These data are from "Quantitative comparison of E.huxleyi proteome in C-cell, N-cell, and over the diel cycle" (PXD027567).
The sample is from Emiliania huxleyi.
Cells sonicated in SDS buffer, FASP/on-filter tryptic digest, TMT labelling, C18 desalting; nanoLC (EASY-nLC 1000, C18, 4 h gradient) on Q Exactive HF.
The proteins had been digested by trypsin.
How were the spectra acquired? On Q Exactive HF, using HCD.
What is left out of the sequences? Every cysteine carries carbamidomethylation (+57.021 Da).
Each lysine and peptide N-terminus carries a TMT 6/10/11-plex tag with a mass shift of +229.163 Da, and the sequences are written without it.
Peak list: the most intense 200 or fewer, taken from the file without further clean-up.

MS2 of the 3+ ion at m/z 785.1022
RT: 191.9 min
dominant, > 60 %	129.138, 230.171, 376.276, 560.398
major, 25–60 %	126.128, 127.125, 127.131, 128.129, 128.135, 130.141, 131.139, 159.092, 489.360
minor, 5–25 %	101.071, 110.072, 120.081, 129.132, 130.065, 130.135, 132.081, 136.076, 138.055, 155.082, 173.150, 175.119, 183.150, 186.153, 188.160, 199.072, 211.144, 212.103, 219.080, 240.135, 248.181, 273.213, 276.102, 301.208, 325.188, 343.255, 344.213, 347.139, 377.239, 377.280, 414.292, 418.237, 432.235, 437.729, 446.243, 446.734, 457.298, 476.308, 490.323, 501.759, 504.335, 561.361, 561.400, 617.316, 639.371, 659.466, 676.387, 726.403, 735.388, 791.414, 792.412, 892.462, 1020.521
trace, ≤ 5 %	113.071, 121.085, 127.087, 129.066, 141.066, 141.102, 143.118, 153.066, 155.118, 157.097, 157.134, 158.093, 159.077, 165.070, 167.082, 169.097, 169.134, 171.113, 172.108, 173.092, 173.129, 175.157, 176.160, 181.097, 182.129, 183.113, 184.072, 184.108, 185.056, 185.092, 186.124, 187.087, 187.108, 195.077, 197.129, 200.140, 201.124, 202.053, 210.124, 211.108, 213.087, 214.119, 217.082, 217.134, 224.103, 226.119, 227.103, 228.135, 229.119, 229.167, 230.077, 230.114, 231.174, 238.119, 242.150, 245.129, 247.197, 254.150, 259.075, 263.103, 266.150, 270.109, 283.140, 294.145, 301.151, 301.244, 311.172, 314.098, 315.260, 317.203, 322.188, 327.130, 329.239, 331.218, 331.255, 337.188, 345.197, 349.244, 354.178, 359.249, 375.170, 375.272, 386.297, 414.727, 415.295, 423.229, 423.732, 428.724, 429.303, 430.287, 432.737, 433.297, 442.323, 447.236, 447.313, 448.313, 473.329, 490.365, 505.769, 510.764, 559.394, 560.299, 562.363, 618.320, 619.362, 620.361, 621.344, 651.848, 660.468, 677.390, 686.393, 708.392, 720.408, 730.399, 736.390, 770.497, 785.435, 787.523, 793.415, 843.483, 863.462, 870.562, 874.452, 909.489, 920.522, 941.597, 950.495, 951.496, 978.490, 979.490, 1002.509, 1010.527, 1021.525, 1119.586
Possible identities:
1. ALFDDTQVGTAAM[Oxidation]QVALK | 0.99
Mods: oxidation on M13
Elemental formula: C98[13C]8H175N23[15N]2O32S
Calculated mass: 2352.2765 Da
Precursor error: +3.5 ppm
Explained intensity: 58%
Backbone bonds with an ion: 13 of 17
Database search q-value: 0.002
Species: Emiliania huxleyi
Measured neutral mass: 2352.285 Da
Fragment assignments: 101.071 Q immonium, 120.081 F immonium, 121.085 F immonium M+1, 126.128 reporter ion, 127.125 reporter ion, 127.131 reporter ion, 128.129 reporter ion, 128.135 reporter ion, 129.132 reporter ion, 129.138 reporter ion, 130.135 reporter ion, 130.141 reporter ion, 131.139 reporter ion, 212.103 int. GTA-H2O, 230.114 int. GTA, 230.171 whole tag, 231.174 whole tag M+1, 273.213 a1, 301.151 int. GTAA, 301.208 b1, 347.139 int. AM[Oxidation]Q, 359.249 y1-NH3, 375.170 int. M[Oxidation]QV, 376.276 y1, 377.280 y1 M+1, 386.297 a2, 414.292 b2, 415.295 b2 M+1, 489.360 y2, 490.365 y2 M+1, 560.398 y3, 561.361 b3, 561.400 y3 M+1, 562.363 b3 M+1, 659.466 y4, 660.468 y4 M+1, 676.387 b4, 677.390 b4 M+1, 770.497 y5-NH3, 787.523 y5, 791.414 b5, 792.412 b5 M+1, 793.415 b5 M+2, 870.562 y6-CH4SO, 874.452 b6-H2O, 892.462 b6, 941.597 y7-CH4SO, 1002.509 b7-H2O, 1020.521 b7, 1021.525 b7 M+1, 1119.586 b8